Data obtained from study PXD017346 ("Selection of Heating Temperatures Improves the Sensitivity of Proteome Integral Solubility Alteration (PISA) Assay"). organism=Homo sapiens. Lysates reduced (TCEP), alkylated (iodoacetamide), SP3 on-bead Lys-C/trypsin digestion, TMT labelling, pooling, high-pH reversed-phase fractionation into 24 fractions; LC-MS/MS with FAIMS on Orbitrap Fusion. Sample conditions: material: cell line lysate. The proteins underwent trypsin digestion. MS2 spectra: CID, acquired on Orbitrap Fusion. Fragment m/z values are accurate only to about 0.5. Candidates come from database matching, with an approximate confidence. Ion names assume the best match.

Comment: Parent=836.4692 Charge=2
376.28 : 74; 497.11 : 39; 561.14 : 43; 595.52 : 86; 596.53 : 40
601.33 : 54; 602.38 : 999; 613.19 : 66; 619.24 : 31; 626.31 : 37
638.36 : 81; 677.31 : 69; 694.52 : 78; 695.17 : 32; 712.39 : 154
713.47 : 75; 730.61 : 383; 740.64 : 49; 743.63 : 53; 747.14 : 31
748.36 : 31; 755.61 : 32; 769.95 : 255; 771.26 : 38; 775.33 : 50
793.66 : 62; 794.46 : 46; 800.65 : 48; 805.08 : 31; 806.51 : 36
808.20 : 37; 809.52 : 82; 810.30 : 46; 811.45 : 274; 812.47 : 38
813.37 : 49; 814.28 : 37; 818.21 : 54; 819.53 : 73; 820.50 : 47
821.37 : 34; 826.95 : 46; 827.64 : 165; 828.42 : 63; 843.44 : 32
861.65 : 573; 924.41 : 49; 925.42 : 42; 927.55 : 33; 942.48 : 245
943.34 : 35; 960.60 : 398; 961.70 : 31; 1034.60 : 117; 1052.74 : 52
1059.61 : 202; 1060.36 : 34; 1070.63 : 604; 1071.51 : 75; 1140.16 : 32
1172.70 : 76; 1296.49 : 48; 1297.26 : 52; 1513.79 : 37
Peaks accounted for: y1 +K[+229.1629] (376.28), y3 +PE (602.38), y4 +Q (730.61), y5 +M (861.65), y6 +V (960.60), y7 +V (1059.61), y8 +L (1172.70), b7 (712.39), b8 +V (811.45), b9 +M (942.48), b10 +Q (1070.63), y5-18 (843.44), b7-18 (694.52), b9-18 (924.41), prec-18(2+) (827.64), b8 iso1 (812.47), b9 iso1 (943.34), y6 iso1 (961.70), b10 iso1 (1071.51)
Call: VSQGQLVVMQPEK[+229.1629]
Posterior probability: 99%
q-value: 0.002
Source protein: Protein disulfide-isomerase A4 (PDIA4, P13667)
Position in protein: 350-362
Protein's organism: Homo sapiens
Observed mass: 1670.924 Da